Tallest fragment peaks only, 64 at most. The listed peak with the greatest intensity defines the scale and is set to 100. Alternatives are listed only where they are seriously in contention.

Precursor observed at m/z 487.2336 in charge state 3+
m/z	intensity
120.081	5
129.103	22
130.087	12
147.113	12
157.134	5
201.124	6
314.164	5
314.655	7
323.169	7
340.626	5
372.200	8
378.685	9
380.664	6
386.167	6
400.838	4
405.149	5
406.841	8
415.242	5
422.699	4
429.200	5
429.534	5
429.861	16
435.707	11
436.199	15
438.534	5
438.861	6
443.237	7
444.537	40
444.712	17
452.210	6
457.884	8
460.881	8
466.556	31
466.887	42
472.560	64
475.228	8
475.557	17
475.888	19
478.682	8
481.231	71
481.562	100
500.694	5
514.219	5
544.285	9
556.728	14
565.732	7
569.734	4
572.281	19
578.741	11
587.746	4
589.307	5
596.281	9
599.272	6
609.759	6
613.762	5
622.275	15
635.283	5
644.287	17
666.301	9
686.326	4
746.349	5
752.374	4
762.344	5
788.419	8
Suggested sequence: RTNAENEFVTIK and a calcium ion in place of two protons (+37.947 Da), position not fixed by the fragments - 90%
Protein match: Keratin, type II cytoskeletal 1 (KRT1, P04264); Position in protein: 277-288; Measured neutral mass: 1458.679 Da
Labelled peaks: imm(F) = 120.08, y1-H2O = 129.10, y1-NH3 = 130.09, y1 = 147.11, b3 = 372.20, y6-H2O(2+) = 378.69, a4 = 415.24, y7-H2O(2+) = 435.71, y7-NH3(2+) = 436.20, b4 = 443.24, y7(2+) = 444.71, parent-H2O(3+) = 481.23, parent-NH3(3+) = 481.56, b8(2+) = 500.69, a5 = 544.29, b5 = 572.28, b6 = 686.33

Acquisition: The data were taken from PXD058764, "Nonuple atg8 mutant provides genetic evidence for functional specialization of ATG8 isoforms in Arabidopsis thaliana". The sample was prepared from Arabidopsis thaliana. Digestion enzyme: trypsin. Precursors were fragmented using HCD; instrument: Orbitrap Exploris 480.